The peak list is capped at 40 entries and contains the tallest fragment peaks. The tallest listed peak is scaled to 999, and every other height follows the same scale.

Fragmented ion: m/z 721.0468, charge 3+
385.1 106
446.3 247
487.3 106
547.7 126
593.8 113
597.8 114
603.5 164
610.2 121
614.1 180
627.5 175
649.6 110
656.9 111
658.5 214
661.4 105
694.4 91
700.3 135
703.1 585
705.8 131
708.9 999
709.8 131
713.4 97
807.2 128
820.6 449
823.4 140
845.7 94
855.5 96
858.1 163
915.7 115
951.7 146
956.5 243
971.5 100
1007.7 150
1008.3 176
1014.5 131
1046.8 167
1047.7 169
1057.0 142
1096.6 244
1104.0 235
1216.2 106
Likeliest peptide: QLDFPVYALGTEANPVDIAK - 0.90
Chemical formula: C99H153N23O31 | From protein: Signal recognition particle protein (ffh, A0A2T5IAF9) | Position in protein: 155-174 | Organism: Trichococcus patagoniensis | Observed mass: 2160.119 Da
Fragment ions: y4 446.3 | b4-NH3 487.3 | b11++ 603.5 | b13-H2O++ 694.4 | b6 700.3 | b13++ 703.1 | y16-H2O++ 820.6 | y9 956.5 | b19++ or y19-H2O++ 1008.3 | b9 1047.7

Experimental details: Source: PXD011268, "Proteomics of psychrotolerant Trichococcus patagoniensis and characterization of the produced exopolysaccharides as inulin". Sample origin: Trichococcus patagoniensis. Sample details: strain: DSM 18806T; material: cells; treatment: growth at 30 °C; extract: French press lysate, in-gel tryptic digest; fraction: gel slice b. The digestion used trypsin. Instrument and fragmentation method: LTQ Orbitrap, CID. Expect fragment mass errors of up to 0.5 m/z.